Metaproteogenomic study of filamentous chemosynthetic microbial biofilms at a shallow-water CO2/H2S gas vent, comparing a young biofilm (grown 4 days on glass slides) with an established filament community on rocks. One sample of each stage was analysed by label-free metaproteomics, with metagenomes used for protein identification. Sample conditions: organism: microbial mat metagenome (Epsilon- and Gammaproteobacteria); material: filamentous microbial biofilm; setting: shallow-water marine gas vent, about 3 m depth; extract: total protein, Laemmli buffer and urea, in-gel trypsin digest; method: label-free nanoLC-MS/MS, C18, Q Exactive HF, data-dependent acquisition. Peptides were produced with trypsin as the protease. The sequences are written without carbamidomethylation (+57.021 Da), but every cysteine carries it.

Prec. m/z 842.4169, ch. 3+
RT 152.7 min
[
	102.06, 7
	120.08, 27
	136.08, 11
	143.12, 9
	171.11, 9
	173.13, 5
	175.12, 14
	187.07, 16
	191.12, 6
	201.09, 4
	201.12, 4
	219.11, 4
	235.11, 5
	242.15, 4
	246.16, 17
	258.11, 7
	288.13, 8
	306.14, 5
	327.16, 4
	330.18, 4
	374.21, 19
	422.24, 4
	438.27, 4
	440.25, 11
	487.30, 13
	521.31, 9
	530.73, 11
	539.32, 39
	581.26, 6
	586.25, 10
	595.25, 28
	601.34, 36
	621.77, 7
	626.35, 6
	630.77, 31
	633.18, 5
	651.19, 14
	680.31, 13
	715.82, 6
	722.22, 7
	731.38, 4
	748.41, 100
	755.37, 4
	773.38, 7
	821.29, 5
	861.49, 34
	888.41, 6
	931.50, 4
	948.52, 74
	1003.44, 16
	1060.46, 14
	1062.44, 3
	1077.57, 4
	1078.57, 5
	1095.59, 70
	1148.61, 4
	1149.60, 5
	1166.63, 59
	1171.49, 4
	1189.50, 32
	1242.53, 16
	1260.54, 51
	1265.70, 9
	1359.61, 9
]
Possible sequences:
* TPGALVSM(ox)DDGEAVAFSIFNLQAR [almost certain]
Formula: C110H173N29O37S
Mass error: +0.8 ppm
Explained intensity: 83%
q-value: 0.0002
Measured neutral mass: 2524.229 Da
Ions assigned:
[
	102.06, 7 = immonium E
	120.08, 27 = immonium F
	136.08, 11 = ?
	143.12, 9 = ?
	171.11, 9 = a2
	173.13, 5 = int. SI-CO
	175.12, 14 = y1
	187.07, 16 = int. GE
	191.12, 6 = int. AF-CO
	201.09, 4 = int. EA
	201.12, 4 = int. SI
	219.11, 4 = int. AF
	235.11, 5 = int. FS
	242.15, 4 = int. LQ
	246.16, 17 = y2
	258.11, 7 = int. GEA
	288.13, 8 = int. AFS-H2O
	306.14, 5 = int. AFS
	327.16, 4 = b4
	330.18, 4 = ?
	374.21, 19 = y3
	422.24, 4 = b5-H2O
	438.27, 4 = int. PGALV
	440.25, 11 = b5
	487.30, 13 = y4
	521.31, 9 = b6-H2O
	530.73, 11 = ?
	539.32, 39 = b6
	581.26, 6 = ?
	586.25, 10 = ?
	595.25, 28 = ?
	601.34, 36 = y5
	621.77, 7 = ?
	626.35, 6 = b7
	630.77, 31 = ?
	633.18, 5 = ?
	651.19, 14 = ?
	680.31, 13 = ?
	715.82, 6 = ?
	722.22, 7 = ?
	731.38, 4 = y6-NH3
	748.41, 100 = y6
	755.37, 4 = b8-H2O
	773.38, 7 = b8
	821.29, 5 = ?
	861.49, 34 = y7
	888.41, 6 = b9
	931.50, 4 = y8-NH3
	948.52, 74 = y8
	1003.44, 16 = b10
	1060.46, 14 = b11
	1062.44, 3 = ?
	1077.57, 4 = y9-H2O
	1078.57, 5 = y9-NH3
	1095.59, 70 = y9
	1148.61, 4 = y10-H2O
	1149.60, 5 = y10-NH3
	1166.63, 59 = y10
	1171.49, 4 = b12-H2O
	1189.50, 32 = b12
	1242.53, 16 = b13-H2O
	1260.54, 51 = b13
	1265.70, 9 = y11
	1359.61, 9 = b14
]